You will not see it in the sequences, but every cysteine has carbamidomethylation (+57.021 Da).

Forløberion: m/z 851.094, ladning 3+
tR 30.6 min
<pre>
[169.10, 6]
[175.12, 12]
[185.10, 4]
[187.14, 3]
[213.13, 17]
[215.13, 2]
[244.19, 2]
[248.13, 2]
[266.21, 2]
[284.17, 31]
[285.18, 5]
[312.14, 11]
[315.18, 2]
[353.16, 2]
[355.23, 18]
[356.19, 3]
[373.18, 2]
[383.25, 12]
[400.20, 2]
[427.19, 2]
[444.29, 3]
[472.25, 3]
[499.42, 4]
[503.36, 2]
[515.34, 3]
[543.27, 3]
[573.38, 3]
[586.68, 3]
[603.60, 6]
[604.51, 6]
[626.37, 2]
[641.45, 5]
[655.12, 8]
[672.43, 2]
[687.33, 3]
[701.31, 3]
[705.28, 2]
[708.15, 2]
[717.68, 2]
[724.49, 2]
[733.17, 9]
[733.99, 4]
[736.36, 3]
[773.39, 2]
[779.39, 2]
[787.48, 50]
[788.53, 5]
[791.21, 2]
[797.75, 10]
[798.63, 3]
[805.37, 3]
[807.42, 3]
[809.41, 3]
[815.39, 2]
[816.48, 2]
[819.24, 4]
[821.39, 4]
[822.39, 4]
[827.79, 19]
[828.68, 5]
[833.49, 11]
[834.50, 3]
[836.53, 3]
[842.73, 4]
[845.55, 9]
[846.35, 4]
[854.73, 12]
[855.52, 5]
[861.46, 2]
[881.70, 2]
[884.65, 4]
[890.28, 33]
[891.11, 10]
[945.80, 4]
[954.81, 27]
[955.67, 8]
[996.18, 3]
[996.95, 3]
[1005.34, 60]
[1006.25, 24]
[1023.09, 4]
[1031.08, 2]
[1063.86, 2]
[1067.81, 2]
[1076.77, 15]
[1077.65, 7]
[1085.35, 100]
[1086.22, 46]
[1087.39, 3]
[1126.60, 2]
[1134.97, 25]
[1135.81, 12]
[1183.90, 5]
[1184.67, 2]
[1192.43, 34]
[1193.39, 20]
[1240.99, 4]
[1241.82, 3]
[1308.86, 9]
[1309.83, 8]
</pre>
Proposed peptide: APDVCTEANERPPTESGVAAPVKR (confidence 99%)
Formula: C106H175N33O38S; Intensity explained: 50%; Cleavages seen: 15 of 23; From protein: EF-hand domain-containing protein (Tb03.28C22.730, Q57WB3); Taxon: Trypanosoma brucei; Observed mass: 2550.260 Da; Residues whose order the peaks leave open: P12-E15, S16-V18, P21-K23
Peak labels:
* 169.10 = b2
* 175.12 = y1
* 266.21 = b3-H2O
* 284.17 = b3
* 355.23 = a4
* 383.25 = b4
* 499.42 = y4
* 543.27 = b5
* 641.45 = y6
* 733.17 = y14^2
* 773.39 = b7
* 797.75 = y15^2
* 827.79 = y23^3
* 854.73 = y16^2
* 884.65 = y9
* 890.28 = y17^2
* 954.81 = y18^2
* 1005.34 = y19^2
* 1085.35 = y20^2
* 1134.97 = y21^2
* 1192.43 = y22^2
* 1308.86 = y13
* 1309.83 = y13 13C

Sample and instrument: Species sampled: Trypanosoma brucei. Experimental condition: strain: procyclic form 29-13; material: mitochondrial extract; extract: streptavidin pulldown of biotinylated proteins; genotype: RESC8-TurboID, RESC14 RNAi. Proteolysis: trypsin. Fragmentation by HCD; spectra measured on Orbitrap Fusion Lumos. Fragment m/z values are accurate only to about 0.5.